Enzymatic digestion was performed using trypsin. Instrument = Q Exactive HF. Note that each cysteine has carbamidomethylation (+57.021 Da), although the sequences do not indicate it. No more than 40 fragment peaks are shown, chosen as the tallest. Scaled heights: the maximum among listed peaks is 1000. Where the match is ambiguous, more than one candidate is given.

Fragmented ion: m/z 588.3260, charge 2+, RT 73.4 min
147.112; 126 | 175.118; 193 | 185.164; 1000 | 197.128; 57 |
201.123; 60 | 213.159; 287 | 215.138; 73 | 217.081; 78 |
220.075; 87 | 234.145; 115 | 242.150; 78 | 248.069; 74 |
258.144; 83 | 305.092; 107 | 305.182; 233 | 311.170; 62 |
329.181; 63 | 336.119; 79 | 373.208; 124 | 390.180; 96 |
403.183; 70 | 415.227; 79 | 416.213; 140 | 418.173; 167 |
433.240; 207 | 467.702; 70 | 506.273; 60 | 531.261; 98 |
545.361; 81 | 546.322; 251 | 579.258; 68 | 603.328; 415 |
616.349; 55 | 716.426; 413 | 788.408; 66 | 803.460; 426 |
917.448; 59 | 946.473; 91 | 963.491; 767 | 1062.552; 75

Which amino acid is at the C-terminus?
K (lysine).

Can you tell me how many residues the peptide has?
11 residues in total.

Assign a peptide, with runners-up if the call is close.
LVCSGLLQASK - almost certain

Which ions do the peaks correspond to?
* 147.112 = y1
* 185.164 = a2
* 213.159 = b2
* 220.075 = internal CS-28
* 234.145 = y2
* 242.150 = internal LQ
* 248.069 = internal CS
* 258.144 = internal SGL
* 305.092 = internal CSG
* 305.182 = y3
* 415.227 = y4-18
* 416.213 = y4-17
* 418.173 = internal CSGL
* 433.240 = y4
* 546.322 = y5
* 716.426 = y7
* 803.460 = y8
* 963.491 = y9
* 1062.552 = y10